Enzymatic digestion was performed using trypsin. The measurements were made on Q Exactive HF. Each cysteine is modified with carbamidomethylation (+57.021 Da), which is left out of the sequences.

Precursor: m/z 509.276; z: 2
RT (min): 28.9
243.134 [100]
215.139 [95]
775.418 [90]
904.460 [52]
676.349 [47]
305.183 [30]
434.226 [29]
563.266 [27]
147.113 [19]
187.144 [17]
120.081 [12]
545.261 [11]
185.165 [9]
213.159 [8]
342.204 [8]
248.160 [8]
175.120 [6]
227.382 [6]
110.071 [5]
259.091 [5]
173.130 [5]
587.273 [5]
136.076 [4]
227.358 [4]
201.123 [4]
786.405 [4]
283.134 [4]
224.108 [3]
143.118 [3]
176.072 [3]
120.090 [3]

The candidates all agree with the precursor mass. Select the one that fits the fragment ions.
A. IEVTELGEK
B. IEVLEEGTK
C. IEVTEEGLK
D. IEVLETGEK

B, that is, IEVLEEGTK. b and y ions with a match: 6 for A, 10 for B, 6 for C and 8 for D.

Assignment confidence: confident
Fragment annotation: y1 at 147.113, internal VL-CO at 185.165, internal VL at 213.159, a2 at 215.139, b2 at 243.134, y2 at 248.160, internal EE at 259.091, y3 at 305.183, b3 at 342.204, y4 at 434.226, y5-H2O at 545.261, y5 at 563.266, y6 at 676.349, y7 at 775.418, y8 at 904.460